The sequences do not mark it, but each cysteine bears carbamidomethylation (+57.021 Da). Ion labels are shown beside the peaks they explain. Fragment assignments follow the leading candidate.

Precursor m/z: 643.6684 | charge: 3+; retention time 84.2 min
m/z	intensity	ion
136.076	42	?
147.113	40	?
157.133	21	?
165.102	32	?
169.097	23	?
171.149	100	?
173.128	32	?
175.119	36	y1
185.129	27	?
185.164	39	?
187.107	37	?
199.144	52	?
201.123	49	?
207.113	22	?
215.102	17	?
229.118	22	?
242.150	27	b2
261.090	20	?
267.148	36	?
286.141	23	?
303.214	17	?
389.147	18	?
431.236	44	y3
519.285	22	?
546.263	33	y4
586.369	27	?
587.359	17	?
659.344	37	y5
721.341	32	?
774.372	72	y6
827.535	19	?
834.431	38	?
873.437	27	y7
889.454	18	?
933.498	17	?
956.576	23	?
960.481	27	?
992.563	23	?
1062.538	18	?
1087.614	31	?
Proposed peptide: LQQELDDLTVDLDQQR
Confidence: fairly confident
PTMs: none
Theoretical neutral mass: 1927.9487 Da
Precursor error: +18.0 ppm
Share of listed intensity explained: 22%
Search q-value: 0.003
Source protein: Myosin heavy chain 10 (MYH10, A0ABI7Z1Y0)
Order taken from the database: L1-Q2, Q3-T9

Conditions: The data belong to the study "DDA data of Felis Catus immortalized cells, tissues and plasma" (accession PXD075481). This one is from Felis catus. Recorded for this sample: material: brain tissue; health: healthy. Digestion of the proteins employed trypsin. These are HCD spectra acquired on Q Exactive HF.